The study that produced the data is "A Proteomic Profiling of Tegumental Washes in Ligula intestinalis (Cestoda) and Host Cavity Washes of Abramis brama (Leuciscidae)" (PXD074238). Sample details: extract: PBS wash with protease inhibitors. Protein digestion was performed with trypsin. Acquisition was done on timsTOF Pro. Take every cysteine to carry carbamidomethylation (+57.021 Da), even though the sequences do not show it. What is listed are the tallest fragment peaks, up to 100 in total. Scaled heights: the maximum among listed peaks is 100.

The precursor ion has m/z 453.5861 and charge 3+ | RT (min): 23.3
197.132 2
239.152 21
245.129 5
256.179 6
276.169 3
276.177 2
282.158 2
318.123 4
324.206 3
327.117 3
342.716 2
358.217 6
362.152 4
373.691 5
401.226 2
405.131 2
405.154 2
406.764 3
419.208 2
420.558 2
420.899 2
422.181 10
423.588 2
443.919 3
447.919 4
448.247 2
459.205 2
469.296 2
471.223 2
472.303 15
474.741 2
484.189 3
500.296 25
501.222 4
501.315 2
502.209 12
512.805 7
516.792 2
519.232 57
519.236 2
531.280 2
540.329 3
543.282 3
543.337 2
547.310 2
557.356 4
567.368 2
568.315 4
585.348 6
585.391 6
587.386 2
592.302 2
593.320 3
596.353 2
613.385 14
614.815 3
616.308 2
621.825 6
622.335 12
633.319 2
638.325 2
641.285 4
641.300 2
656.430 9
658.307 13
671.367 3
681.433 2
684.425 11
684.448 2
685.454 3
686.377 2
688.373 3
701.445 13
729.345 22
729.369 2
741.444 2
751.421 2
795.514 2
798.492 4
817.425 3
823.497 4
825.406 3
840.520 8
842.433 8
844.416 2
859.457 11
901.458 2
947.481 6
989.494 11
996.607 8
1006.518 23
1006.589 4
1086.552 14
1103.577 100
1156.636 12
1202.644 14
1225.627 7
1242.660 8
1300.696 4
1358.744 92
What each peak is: 422.181 y3 +SCR, 519.236 y4 +P, 373.691 y6++ +AR, 859.457 y7 +L, 1006.518 y8 +F, 1103.577 y9 +P, 500.296 b4, 840.520 b7 +LAR, 512.805 b9++ +PS, 318.123 y2-NH3, 405.154 y3-NH3, 501.222 y4-H2O, 502.209 y4-NH3, 658.307 y5-NH3, 729.345 y6-NH3, 842.433 y7-NH3, 989.494 y8-NH3, 1086.552 y9-NH3, 543.282 y9-H2O++, 596.353 b5-NH3, 823.497 b7-NH3, 1006.589 b9-H2O, 1358.744 precursor
Best match: (+27.99)-VKPFLARPSCR
P(correct): 90%
Mods: formylation on the N-terminus; Formula: C60H99N19O15S; Calculated monoisotopic mass: 1357.7289 Da; Error: +5.6 ppm; Explained intensity: 50%; Bond coverage: 7 of 10; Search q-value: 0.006; Precursor neutral mass: 1357.736 Da; Residues the ladder does not order: V1-K2, A6-R7, C10-R11